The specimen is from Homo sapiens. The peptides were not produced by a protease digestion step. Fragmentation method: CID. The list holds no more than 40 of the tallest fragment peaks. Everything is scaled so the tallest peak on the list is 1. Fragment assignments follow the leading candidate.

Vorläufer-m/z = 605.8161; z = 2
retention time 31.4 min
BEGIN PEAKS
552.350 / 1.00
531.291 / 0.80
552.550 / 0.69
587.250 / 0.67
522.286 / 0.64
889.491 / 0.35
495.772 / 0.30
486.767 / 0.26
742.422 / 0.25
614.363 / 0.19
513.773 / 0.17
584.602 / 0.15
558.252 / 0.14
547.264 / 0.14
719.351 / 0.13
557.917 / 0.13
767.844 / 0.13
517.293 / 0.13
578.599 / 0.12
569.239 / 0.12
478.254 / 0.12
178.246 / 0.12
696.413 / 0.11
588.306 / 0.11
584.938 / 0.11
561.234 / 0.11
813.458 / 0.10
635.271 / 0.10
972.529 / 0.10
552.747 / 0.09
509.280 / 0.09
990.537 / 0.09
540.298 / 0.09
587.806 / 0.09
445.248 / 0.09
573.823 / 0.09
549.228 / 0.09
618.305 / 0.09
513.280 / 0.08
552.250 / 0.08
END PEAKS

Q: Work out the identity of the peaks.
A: b5 at 614.36, b6 at 742.42, b7 at 889.49, b7++ at 445.25, b8 at 990.54, b8++ at 495.77, b9++ at 531.29, b8-H2O at 972.53, b8-H2O++ at 486.77, b9-H2O++ at 522.29

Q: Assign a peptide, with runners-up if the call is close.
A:
#1 KRISEQFTAM - 0.99